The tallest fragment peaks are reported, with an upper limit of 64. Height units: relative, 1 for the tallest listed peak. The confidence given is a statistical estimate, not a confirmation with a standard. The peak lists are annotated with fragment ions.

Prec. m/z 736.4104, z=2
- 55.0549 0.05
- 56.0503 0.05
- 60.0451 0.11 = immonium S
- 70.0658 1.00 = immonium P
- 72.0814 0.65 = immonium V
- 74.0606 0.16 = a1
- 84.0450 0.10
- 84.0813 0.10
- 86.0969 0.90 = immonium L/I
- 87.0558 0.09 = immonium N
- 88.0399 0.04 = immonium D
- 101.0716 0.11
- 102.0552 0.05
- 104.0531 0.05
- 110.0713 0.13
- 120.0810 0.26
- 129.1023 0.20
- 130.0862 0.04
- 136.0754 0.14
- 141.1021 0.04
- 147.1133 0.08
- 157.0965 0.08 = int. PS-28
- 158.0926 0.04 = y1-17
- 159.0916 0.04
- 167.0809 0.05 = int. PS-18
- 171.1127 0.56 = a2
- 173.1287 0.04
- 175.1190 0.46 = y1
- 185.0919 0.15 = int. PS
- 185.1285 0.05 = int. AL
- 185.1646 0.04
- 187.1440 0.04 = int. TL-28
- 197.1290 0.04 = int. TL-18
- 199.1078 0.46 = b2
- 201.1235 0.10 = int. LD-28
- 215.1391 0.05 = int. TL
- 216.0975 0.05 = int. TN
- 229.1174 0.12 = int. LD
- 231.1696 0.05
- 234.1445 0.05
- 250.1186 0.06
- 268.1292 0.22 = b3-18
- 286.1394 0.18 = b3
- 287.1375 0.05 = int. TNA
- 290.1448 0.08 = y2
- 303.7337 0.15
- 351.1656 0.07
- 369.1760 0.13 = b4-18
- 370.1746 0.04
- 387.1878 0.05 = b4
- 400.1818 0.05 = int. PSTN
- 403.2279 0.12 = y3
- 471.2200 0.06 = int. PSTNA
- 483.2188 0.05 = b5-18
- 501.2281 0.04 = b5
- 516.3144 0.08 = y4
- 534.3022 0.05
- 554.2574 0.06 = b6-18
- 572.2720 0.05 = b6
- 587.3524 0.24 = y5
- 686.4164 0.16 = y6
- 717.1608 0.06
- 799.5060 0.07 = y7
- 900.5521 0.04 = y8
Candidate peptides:
1. TPSTNATLVALLDR - 0.99
Chemical formula: C63H110N18O22
Theoretical neutral mass: 1470.8042 Da
Mass error: +1.4 ppm
Explained intensity: 77%
Bonds covered: 12 of 13
From protein: Na+/H+ antiporter NhaC/MleN (NhaC) (nhaC, A0A3F3HCS3)
Protein positions: 286-299
Order taken from the database: T1-P2

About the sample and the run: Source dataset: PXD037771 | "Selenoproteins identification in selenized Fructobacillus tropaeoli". The sample derives from Fructobacillus tropaeoli. Recorded for this sample: strain: CRL 2034; material: cell-free extract; medium: MRSf; time: 24 h growth; extract: size-exclusion chromatography selenium peak fraction, trypsin digest. The digest was prepared with trypsin. Instrument = Q Exactive HF; fragmentation = HCD.